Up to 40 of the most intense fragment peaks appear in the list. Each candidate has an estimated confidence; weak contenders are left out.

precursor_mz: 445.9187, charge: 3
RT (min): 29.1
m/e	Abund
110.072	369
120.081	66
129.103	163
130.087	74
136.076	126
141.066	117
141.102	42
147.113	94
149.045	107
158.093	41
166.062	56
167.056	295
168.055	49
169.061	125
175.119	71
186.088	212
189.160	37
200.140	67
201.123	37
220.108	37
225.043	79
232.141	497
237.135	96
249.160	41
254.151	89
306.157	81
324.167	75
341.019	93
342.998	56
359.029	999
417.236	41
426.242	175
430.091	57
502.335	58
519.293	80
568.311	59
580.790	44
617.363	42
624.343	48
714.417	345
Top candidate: ANISVHPDK[GG]LK, 99%
Mods: a diglycine remnant of ubiquitin on K9
Molecular formula: C58H98N18O18
Theoretical neutral mass: 1334.7306 Da
Share of listed intensity explained: 40%
Bond coverage: 7 of 10
Protein: General transcription factor 3C polypeptide 5 (GTF3C5, Q9Y5Q8)
Residues: 271-281
Species: Homo sapiens
Precursor neutral mass: 1334.734 Da
Residues the ladder does not order: A1-N2, S4-V5, K9-L10
Fragment matches:
110.072  immonium H
129.103  y1-H2O+
130.087  y1-NH3+
147.113  y1+
158.093  a2+
169.061  b2-NH3+
186.088  b2+
306.157  int. SVH-H2O
324.167  int. SVH
417.236  y6-H2O++
426.242  y6++
502.335  y3+
519.293  y8++
568.311  int. PDK[GG]L
617.363  y4+
624.343  y10-NH3++
714.417  y5+

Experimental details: organism=Homo sapiens. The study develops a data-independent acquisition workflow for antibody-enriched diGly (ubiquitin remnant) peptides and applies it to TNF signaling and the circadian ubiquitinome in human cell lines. Conditions of this sample: strain: U2OS; material: cells; treatment: MG132 (proteasome inhibitor); dose: 10 µM; time: 4 h; medium: DMEM with 10% fetal bovine serum; extract: diGly (K-ε-GG) antibody enrichment; fraction: pool P2. Enzyme: trypsin. Spectra from Q Exactive, fragmentation method HCD.